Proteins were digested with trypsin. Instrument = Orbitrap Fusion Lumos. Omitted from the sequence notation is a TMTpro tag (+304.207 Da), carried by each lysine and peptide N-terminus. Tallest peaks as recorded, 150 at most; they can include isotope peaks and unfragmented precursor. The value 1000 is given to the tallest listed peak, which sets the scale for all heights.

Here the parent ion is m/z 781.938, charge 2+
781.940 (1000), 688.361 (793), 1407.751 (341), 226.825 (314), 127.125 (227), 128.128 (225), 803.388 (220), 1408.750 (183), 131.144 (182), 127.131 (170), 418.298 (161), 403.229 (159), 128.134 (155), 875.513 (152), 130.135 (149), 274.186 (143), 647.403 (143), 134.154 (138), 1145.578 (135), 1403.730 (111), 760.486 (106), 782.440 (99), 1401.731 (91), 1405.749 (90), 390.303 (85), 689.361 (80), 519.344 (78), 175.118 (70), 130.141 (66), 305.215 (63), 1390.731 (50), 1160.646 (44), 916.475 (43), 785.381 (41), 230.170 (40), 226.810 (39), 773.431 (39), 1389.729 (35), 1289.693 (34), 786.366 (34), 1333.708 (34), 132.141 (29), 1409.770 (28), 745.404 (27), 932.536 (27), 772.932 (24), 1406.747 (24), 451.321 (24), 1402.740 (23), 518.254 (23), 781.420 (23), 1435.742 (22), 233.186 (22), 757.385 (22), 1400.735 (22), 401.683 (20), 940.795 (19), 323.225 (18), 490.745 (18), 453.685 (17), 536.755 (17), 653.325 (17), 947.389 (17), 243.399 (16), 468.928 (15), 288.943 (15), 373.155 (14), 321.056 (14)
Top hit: ITQIN[+0.9840]GIDEVR (prob. 0.99)
Monoisotopic mass: 1561.8636 Da; Bonds covered: 10 of 10; Residues the ladder does not order: none
Peak identities: 781.940 parent 2+, 688.361 y6, 127.125 reporter ion, 128.128 reporter ion, 803.388 y7, 131.144 reporter ion, 127.131 reporter ion, 418.298 b1, 403.229 y3, 128.134 reporter ion, 875.513 b5, 130.135 reporter ion, 274.186 y2, 647.403 b3, 134.154 reporter ion, 1145.578 y10, 760.486 b4, 782.440 parent 2+ M+1, 390.303 a1, 689.361 y6 M+1, 519.344 b2, 175.118 y1, 130.141 reporter ion, 305.215 intact tag, 1160.646 b8, 916.475 y8, 785.381 y7-H2O, 773.431 parent-NH3 2+, 1289.693 b9, 786.366 y7-NH3, 132.141 reporter ion, 932.536 b6, 772.932 parent-H2O 2+, 518.254 y4